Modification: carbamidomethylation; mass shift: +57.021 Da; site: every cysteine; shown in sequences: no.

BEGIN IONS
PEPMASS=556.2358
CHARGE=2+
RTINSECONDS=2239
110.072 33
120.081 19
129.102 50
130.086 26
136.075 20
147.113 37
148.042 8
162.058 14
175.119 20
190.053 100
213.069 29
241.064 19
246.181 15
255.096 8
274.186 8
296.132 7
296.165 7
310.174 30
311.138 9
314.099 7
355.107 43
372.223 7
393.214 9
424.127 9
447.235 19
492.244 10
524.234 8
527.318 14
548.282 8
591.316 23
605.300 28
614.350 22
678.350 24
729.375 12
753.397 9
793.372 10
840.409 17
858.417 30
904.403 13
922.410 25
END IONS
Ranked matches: {"(ac)-M(ox)EDSPTM(ox)VK": "secure, 99%"}
Mods: acetylation on the N-terminus, oxidation on M1 and oxidation on M7; Chemical formula: C44H74N10O19S2; Calculated monoisotopic mass: 1110.4573 Da; Mass error: -0.2 ppm; Bonds covered: 7 of 8; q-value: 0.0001; Source protein: Urea transporter 1 (Slc14a1, Q8VHL0); Neutral mass: 1110.457 Da
Peak assignments:
ion	m/z
y1-18	129.102
y1-17	130.086
y1	147.113
a1	162.058
b1	190.053
y2	246.181
b2-64	255.096
y5^2	296.165
y3	393.214
parent-64^2	524.234
y5-64	527.318
y5	591.316
y6-64	614.350
y6	678.350
y7-64	729.375
y7	793.372
y8-64	858.417
y8-18	904.403
y8	922.410

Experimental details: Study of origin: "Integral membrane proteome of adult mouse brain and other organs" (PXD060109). Organism of origin: Mus musculus. Protease for the digest: trypsin.